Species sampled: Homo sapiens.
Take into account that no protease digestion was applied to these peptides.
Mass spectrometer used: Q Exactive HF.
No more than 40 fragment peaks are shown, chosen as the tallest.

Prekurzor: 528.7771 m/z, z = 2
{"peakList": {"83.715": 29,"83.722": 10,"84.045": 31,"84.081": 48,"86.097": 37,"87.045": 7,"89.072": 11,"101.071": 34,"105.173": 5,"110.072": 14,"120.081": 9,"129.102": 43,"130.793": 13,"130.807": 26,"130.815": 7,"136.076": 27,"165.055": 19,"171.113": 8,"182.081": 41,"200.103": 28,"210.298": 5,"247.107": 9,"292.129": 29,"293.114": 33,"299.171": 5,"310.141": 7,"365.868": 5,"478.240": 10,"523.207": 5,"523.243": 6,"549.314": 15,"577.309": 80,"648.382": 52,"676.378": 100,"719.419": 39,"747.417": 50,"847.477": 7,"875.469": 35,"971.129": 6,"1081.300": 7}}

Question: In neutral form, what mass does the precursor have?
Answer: First m/z − 1.00728, then × 2: 1055.540 Da.

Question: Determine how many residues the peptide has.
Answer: Peptide length = 9 residues.

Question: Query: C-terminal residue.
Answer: Y (tyrosine).

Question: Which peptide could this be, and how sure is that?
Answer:
1. RTYGVVAQY (99%)

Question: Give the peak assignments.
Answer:
m/z 676.38: b6
m/z 577.31: b5
m/z 648.38: a6
m/z 747.42: b7
m/z 182.08: y1
m/z 719.42: a7
m/z 875.47: b8
m/z 101.07: immonium Q
m/z 293.11: y2-NH3
m/z 84.05: immonium Q-NH3
m/z 292.13: y2-H2O
m/z 200.10: AQ internal
m/z 136.08: immonium Y
m/z 549.31: a5
m/z 478.24: b4
m/z 171.11: VA internal
m/z 847.48: a8
m/z 310.14: y2
m/z 299.17: VAQ internal

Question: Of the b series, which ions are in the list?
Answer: b4, b5, b6, b7 and b8.

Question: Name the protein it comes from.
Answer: DENN domain-containing protein 3 (DENND3, A2RUS2), residues 74 to 82.